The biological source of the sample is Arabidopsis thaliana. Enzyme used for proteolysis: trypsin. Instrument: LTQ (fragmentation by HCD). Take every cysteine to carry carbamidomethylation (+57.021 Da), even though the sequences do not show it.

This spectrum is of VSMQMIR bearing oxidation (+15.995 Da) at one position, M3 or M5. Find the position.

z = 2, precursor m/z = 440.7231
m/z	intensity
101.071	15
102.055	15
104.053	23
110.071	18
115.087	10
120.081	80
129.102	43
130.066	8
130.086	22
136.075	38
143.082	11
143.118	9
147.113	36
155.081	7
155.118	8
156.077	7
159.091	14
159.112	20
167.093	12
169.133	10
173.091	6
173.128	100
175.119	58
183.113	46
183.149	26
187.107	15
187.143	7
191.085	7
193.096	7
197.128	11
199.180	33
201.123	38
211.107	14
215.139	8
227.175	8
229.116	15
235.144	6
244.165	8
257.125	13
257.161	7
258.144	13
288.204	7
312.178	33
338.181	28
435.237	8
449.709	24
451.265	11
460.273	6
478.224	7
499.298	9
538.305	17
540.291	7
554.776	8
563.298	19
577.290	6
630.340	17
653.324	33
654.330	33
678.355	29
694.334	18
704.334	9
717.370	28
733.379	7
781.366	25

Fits M5, not M3: y3+ at 435.237 and y4+ at 563.298. Site: M5. Peptide: VSMQM[+15.9949]IR.

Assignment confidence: 99%
Fragment assignments:
mz,ion
101.071,imm Q
104.053,imm M
159.112,a2+
175.119,y1+
187.107,b2+
288.204,y2+
435.237,y3+
499.298,y4-CH4SO+
563.298,y4+
630.340,y5-CH4SO+
694.334,y5+
717.370,y6-CH4SO+
781.366,y6+